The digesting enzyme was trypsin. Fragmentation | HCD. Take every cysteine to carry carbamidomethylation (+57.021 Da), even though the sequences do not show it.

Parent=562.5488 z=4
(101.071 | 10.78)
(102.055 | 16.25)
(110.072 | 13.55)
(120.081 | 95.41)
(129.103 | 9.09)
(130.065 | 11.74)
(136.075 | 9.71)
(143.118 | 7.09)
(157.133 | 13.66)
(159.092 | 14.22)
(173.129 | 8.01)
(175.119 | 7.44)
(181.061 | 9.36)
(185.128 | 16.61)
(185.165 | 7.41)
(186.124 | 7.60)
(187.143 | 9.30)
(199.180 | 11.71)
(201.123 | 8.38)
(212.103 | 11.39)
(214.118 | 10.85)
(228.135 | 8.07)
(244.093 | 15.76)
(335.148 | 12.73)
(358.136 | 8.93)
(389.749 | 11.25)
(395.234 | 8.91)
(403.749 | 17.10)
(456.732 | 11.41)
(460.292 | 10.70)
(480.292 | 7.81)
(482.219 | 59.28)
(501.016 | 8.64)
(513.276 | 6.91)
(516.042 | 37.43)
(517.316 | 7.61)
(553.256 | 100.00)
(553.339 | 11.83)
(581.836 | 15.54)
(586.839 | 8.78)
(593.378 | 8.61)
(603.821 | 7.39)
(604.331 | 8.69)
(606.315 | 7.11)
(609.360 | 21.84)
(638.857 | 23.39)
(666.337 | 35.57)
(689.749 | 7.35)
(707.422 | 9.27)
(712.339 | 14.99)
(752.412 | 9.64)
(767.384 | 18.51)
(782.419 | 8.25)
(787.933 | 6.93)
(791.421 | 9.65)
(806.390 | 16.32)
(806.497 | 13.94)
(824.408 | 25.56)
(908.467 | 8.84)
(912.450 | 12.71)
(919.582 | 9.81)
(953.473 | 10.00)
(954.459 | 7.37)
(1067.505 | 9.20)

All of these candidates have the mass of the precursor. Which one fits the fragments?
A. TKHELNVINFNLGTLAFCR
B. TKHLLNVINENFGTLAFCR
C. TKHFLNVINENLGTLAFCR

Option B. How many b and y ions match? 8 for A, 18 for B and 8 for C.

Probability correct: 99%
What each peak is:
E immonium 102.06
H immonium 110.07
F immonium 120.08
int. LA-CO 157.13
y1 175.12
int. LA 185.13
int. NV-CO 186.12
int. NV 214.12
int. LN 228.14
int. NE 244.09
y2 335.15
int. NEN 358.14
b7-NH3++ 395.23
b7++ 403.75
b8++ 460.29
b4 480.29
y3 482.22
b9++ 517.32
y4 553.26
b10++ 581.84
b5 593.38
b11++ 638.86
y5 666.34
b6 707.42
y12-H2O++ 712.34
y6 767.38
b14-H2O++ 782.42
b14++ 791.42
y7-H2O 806.39
b7 806.50
y7 824.41
b8 919.58
y8-H2O 953.47
y8-NH3 954.46
y9-H2O 1067.51